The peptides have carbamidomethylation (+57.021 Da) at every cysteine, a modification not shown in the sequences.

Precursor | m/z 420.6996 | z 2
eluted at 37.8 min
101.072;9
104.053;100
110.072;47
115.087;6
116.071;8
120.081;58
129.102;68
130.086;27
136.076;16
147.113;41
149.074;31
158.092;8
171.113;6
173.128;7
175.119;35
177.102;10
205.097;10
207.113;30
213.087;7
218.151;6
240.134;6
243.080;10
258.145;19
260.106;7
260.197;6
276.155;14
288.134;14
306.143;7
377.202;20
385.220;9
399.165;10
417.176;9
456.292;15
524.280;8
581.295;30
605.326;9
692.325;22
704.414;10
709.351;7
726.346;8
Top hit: MQGFTEK
Assignment confidence: secure
Close rivals: none close
PTMs: none
Formula: C36H57N9O12S
Calculated mass: 839.3847 Da
Precursor mass error: -0.1 ppm
Intensity explained: 61%
Bond coverage: 5 of 6
Precursor neutral mass: 839.385 Da
Order not shown by the fragments: G3-F4
Peaks accounted for: 101.072 imm Q | 104.053 imm M | 120.081 imm F | 129.102 y1-H2O | 130.086 y1-NH3 | 147.113 y1 | 177.102 internal GF-CO | 205.097 internal GF | 243.080 b2-NH3 | 258.145 y2-H2O | 260.106 b2 | 276.155 y2 | 288.134 internal GFT-H2O | 306.143 internal GFT | 377.202 y3 | 581.295 y5 | 692.325 y6-NH3 | 709.351 y6

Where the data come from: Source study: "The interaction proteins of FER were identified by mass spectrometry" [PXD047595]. The biological material was derived from Arabidopsis thaliana. The protease used was trypsin. Spectra were acquired by HCD fragmentation; the instrument was Q Exactive Plus.